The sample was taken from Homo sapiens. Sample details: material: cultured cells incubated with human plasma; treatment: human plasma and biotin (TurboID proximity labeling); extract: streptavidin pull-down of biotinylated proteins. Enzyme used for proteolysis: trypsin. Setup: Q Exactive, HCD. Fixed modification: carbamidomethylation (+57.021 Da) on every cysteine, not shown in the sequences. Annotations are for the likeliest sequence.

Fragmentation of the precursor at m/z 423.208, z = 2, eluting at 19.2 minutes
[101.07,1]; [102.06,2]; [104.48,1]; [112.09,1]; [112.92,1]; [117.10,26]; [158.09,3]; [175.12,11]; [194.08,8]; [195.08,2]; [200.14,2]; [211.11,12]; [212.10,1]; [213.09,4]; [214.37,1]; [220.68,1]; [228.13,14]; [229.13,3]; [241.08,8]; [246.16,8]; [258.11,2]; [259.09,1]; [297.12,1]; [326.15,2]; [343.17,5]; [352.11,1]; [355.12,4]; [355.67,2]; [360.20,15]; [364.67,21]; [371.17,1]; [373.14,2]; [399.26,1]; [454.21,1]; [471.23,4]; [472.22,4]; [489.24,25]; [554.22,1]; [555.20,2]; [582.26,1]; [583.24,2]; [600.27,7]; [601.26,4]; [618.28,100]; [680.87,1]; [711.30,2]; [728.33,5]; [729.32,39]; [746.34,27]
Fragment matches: 101.07 [Imm-Q] | 102.06 [Imm-E] | 112.09 [Imm-R-NH3] | 158.09 [y1-NH3] | 175.12 [y1] | 200.14 [a2] | 211.11 [b2-NH3] | 228.13 [b2] | 229.13 [y2-NH3] | 241.08 [internal-EE-H2O] | 246.16 [y2] | 258.11 [internal-QE] | 259.09 [internal-EE] | 343.17 [y3-NH3] | 355.12 [internal-EEN-H2O] | 360.20 [y3] | 364.67 [y6-H2O^2] | 373.14 [internal-EEN] | 471.23 [y4-H2O] | 472.22 [y4-NH3] | 489.24 [y4] | 601.26 [y5-NH3] | 618.28 [y5] | 728.33 [y6-H2O] | 729.32 [y6-NH3] | 746.34 [y6]
Candidate sequences:
1. VQEENAR	99%
Molecular formula: C33H56N12O14
Monoisotopic mass: 844.4039 Da
Cleavages seen: 6 of 6
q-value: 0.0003
Protein: Transport and Golgi organization protein 1 homolog (MIA3, Q5JRA6)
Residues: 1349-1355